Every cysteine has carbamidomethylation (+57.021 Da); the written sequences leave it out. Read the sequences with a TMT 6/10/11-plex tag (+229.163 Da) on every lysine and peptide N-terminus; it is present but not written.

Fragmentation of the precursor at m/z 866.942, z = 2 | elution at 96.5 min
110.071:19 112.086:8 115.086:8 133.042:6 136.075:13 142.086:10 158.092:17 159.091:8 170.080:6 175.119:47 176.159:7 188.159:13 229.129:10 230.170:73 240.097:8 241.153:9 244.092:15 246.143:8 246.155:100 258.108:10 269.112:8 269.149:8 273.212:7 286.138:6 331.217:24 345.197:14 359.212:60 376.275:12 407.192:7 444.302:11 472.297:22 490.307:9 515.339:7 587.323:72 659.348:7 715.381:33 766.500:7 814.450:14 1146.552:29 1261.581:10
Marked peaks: 246.16 is y2, 230.17 is whole tag, 587.32 is b3, 359.21 is b1, 175.12 is y1, 715.38 is b4, 1146.55 is y10, 331.22 is a1, 472.30 is b2, 158.09 is y1-NH3, 244.09 is int(N(+0.98)Q), 814.45 is b5, 444.30 is a2, 229.13 is y2-NH3, 1261.58 is y11, 258.11 is int(EQ), 240.10 is int(EQ-H2O), 112.09 is imm R-NH3, 659.35 is y6, 286.14 is int(LGD)
Suggested sequence: ELN(+0.98)QVMEQLGDAR
Reliability: almost certain, 99%
PTMs: deamidation on N3; Elemental formula: C69[13C]4H122N19[15N]O26S; Calculated monoisotopic mass: 1731.8664 Da; Explained intensity: 76%; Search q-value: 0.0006; Protein's organism: Homo sapiens; Observed mass: 1731.869 Da

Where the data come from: Source species: Homo sapiens. Sample conditions: strain: KKU-213; material: biliary tract cancer cells; extract: whole proteome. Enzymatic digestion was performed using trypsin. Mass spectrometer: Q Exactive.